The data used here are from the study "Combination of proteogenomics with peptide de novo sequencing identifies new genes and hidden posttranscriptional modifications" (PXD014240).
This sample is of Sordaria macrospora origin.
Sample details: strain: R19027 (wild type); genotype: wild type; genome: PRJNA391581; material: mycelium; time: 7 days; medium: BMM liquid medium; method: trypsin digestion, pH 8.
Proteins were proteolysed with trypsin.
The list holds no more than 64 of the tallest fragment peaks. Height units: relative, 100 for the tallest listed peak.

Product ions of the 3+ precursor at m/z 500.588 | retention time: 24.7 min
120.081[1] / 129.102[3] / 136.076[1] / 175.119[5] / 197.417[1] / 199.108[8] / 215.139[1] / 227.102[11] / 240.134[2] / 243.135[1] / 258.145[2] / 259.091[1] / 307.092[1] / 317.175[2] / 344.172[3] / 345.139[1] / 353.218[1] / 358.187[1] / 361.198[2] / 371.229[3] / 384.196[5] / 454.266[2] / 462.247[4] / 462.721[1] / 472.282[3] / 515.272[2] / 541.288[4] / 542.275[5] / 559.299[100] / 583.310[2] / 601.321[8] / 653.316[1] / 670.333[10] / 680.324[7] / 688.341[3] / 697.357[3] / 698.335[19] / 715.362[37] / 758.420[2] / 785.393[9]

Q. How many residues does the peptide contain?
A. Residue count: 12.

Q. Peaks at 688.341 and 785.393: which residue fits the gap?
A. Gap: 97.052 | Match: proline (P) | Residue mass: 97.053

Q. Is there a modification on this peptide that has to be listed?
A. No.

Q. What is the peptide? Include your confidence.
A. {"KELTENPEPTWR": "confident"}

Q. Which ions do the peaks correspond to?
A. y1 175.119 | y2 361.198 | y3 462.247 | y4 559.299 | y5 688.341 | y6 785.393 | b2 258.145 | b3 371.229 | b4 472.282 | b5 601.321 | b6 715.362 | b6++ 358.187 | y2-NH3 344.172 | y4-H2O 541.288 | y4-NH3 542.275 | y5-H2O 670.333 | y6-H2O++ 384.196 | b2-H2O 240.134 | b3-H2O 353.218 | b4-H2O 454.266 | b5-H2O 583.310 | b6-H2O 697.357 | b6-NH3 698.335 | b8-NH3++ 462.721 | internal PT 199.108 | internal LT 215.139 | internal PE 227.102 | internal EL 243.135 | internal TEN 345.139

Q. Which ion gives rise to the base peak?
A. Identity of m/z 559.299: y4 - the last 4 residues (PTWR), charge 1+.